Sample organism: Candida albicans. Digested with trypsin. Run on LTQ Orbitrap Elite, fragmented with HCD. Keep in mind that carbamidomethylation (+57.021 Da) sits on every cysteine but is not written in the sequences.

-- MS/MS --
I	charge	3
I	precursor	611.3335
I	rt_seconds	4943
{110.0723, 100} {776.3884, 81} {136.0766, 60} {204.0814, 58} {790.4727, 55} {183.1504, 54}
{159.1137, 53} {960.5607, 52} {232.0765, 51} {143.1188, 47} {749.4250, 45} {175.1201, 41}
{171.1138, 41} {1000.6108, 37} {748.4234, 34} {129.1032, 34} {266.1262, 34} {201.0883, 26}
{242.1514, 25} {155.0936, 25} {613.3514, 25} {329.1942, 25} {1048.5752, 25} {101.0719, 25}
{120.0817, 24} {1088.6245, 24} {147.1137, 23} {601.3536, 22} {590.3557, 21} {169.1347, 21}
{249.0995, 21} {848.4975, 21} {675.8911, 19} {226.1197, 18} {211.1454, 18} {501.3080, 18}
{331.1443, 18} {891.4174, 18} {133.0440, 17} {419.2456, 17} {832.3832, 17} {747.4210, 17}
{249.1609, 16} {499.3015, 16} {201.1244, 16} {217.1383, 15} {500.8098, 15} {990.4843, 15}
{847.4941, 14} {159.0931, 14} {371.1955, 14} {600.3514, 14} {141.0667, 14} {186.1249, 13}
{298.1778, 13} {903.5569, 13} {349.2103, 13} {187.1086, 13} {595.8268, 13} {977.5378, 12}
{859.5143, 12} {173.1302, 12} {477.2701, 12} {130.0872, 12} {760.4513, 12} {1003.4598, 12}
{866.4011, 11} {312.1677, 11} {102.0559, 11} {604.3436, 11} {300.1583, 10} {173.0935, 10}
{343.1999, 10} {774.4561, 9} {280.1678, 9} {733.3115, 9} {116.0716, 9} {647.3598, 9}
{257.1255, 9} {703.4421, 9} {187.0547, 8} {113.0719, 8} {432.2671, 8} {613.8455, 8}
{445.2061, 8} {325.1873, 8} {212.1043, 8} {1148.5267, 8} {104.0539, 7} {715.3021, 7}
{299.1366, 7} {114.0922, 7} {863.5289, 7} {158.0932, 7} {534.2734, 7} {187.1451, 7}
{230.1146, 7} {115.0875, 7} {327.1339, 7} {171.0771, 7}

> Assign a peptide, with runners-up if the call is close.
- STQQSSNVPISILQTTK, 99%

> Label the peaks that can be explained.
790.4727 is y(7), 749.4250 is y(14)-H2O 2+, 1000.6108 is y(9), 129.1032 is y(1)-H2O, 101.0719 is imm Q, 147.1137 is y(1), 590.3557 is y(5), 501.3080 is y(9) 2+ isotope, 832.3832 is b(8), 500.8098 is y(9) 2+, 903.5569 is y(8), 349.2103 is y(3), 477.2701 is y(4), 130.0872 is y(1)-NH3, 733.3115 is b(7), 116.0716 is y(2)-NH3 2+, 703.4421 is y(6), 445.2061 is b(4), 715.3021 is b(7)-H2O, 299.1366 is b(3)-H2O, 171.0771 is b(2)-H2O

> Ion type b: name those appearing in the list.
b4, b7 and b8.

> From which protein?
Mitochondrial thiamine pyrophosphate carrier 1 (CRC1, Q5A967), residues 224 to 240.

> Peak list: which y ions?
y1, y3, y4, y5, y6, y7, y8 and y9.

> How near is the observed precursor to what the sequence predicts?
Referenced to the computed m/z of 611.3302, the error is +5.4 ppm.